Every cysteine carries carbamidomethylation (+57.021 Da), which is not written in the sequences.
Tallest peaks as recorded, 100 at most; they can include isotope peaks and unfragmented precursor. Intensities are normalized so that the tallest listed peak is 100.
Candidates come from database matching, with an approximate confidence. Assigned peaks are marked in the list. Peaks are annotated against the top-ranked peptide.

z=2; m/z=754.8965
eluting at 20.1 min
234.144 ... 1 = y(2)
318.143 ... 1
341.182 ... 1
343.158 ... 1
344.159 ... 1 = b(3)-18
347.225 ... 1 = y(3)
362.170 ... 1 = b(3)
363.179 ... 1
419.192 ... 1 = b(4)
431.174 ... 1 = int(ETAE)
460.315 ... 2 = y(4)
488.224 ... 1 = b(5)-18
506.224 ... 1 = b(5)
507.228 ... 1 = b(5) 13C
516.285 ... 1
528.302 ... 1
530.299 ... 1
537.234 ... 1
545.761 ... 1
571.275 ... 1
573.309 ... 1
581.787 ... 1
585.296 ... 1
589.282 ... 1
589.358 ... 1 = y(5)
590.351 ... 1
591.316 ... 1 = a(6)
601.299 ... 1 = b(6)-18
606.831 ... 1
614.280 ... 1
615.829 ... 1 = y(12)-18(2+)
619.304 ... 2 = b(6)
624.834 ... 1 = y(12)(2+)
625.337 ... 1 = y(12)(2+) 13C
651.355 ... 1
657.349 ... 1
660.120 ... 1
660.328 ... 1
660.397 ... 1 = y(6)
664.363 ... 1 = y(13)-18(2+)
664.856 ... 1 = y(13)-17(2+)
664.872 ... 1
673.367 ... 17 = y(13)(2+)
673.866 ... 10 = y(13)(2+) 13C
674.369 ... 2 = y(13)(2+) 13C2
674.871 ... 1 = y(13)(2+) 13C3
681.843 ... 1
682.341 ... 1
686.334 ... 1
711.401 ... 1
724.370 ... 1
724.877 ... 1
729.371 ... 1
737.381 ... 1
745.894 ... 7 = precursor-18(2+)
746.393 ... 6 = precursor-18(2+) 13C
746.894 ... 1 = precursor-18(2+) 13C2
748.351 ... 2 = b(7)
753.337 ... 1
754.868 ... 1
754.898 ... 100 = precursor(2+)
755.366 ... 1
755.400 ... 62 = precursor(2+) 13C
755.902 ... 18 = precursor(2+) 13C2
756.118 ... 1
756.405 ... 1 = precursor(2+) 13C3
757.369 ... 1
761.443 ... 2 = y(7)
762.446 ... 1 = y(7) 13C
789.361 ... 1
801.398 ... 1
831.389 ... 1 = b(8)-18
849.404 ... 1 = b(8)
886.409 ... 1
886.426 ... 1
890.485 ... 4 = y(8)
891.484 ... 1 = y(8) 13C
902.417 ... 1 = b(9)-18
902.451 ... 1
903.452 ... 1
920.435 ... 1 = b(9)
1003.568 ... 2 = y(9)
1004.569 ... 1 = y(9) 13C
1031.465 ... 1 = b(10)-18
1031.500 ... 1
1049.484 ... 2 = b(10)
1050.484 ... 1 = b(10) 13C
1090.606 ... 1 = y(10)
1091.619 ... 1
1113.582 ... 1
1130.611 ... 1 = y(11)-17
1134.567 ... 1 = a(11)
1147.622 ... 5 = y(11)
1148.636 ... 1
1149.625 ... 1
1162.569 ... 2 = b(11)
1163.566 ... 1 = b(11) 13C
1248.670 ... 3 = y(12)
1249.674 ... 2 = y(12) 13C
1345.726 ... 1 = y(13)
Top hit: YPTGSIETAELLSK (confident)
PTMs: none
Error: +1.0 ppm
Explained intensity: 94%
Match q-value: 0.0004
Observed mass: 1507.778 Da
Residues whose order the peaks leave open: S13-K14

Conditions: Organisms in this study: Pichia kudriavzevii and Pichia kluyveri. Sample conditions: material: cells from culture; treatment: mono-culture. The peptides come from proteins digested with trypsin. The spectra were recorded on timsTOF Pro.